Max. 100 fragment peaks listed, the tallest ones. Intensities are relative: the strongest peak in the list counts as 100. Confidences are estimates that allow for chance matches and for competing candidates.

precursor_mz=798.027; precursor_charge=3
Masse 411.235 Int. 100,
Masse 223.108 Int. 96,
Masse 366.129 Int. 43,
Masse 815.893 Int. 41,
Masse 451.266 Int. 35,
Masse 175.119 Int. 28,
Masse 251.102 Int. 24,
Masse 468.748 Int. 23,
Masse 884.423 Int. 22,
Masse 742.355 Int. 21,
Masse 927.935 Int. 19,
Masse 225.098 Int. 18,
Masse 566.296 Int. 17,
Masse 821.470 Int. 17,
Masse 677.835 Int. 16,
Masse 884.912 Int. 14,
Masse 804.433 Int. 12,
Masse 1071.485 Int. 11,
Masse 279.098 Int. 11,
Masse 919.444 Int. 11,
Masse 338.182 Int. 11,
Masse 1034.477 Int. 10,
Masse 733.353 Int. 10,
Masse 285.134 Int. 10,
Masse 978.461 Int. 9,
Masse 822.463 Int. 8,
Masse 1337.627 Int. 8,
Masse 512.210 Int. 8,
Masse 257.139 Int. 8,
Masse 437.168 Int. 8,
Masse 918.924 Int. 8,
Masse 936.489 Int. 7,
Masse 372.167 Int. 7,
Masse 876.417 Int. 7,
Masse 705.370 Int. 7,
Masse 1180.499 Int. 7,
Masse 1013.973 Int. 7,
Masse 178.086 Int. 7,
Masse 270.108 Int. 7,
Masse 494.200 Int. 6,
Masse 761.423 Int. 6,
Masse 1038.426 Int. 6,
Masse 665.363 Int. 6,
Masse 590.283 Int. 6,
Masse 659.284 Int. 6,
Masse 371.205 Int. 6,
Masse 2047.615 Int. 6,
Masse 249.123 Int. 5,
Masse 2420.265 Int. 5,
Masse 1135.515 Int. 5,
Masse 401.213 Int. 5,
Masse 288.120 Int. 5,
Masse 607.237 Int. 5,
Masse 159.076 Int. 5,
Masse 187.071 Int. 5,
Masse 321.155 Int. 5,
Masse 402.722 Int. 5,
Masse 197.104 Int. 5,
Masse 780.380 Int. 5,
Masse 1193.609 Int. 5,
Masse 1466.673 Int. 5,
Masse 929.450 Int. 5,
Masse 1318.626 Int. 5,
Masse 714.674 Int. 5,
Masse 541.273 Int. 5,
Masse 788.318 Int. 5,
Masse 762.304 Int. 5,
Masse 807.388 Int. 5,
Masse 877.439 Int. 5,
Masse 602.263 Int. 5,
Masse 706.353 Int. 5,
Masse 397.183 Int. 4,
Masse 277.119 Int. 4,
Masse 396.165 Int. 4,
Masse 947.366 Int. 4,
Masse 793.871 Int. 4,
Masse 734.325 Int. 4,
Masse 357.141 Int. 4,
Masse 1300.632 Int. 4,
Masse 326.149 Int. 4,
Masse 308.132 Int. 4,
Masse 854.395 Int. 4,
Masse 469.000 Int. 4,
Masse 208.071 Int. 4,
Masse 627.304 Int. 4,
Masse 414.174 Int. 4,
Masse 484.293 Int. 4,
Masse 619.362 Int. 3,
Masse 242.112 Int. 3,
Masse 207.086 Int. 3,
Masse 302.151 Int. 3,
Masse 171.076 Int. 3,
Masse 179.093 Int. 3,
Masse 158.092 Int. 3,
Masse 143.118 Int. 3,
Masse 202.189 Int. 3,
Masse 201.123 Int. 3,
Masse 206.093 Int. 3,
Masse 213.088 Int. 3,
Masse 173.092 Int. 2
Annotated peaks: 175.119: y1+, 338.182: y2+, 451.266: y3+, 566.296: y4+, 821.470: y6+, 411.235: y6++, 936.489: y7+, 468.748: y7++, 627.304: y10++, 677.835: y11++, 742.355: y12++, 815.893: y13++, 884.423: y14++, 927.935: y15++, 978.461: y16++, 1013.973: y17++, 1071.485: y18++, 251.102: b2+, 366.129: b3+, 437.168: b4+, 762.304: b7+, 1038.426: b9+, 158.092: y1-NH3+, 321.155: y2-NH3+, 705.370: y5-NH3+, 804.433: y6-NH3+, 402.722: y6-NH3++, 1034.477: y8-NH3+, 1337.627: y11-NH3+, 1466.673: y12-NH3+, 733.353: y12-H2O++, 807.388: y13-NH3++, 918.924: y15-H2O++, 607.237: b6-H2O+, 223.108: a2+, 159.076: internal DA-CO, 173.092: internal AT, 187.071: internal DA, 197.104: internal SH-CO, 207.086: internal SH-H2O, 225.098: internal SH, 249.123: internal FE-CO, 257.139: internal HF-CO, 270.108: internal DAT-H2O, 277.119: internal FE, 279.098: internal YD, 285.134: internal HF, 288.120: internal DAT, 371.205: internal DVR, 372.167: internal SHF, 396.165: internal HFE-H2O, 397.183: internal ATSH, 414.174: internal HFE
Putative peptide: SYDATSHFETTTDDVRDIYR
Estimated confidence: 99%
Could also be: n/a
Modifications: none
Intensity explained: 76%
Protein match: Rab GDP-dissociation inhibitor (MMYC01_205551, A0A175W1P7)
Precursor neutral mass: 2391.059 Da
Residues whose order the peaks leave open: S1-Y2, T11-D13, V15-R16

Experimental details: Source organism: Madurella mycetomatis. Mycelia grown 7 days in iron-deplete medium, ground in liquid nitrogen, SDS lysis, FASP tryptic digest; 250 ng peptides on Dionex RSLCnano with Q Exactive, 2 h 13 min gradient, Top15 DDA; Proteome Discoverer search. Proteolysis was carried out with trypsin. The mass spectrometer used was Q Exactive, with HCD as the fragmentation method.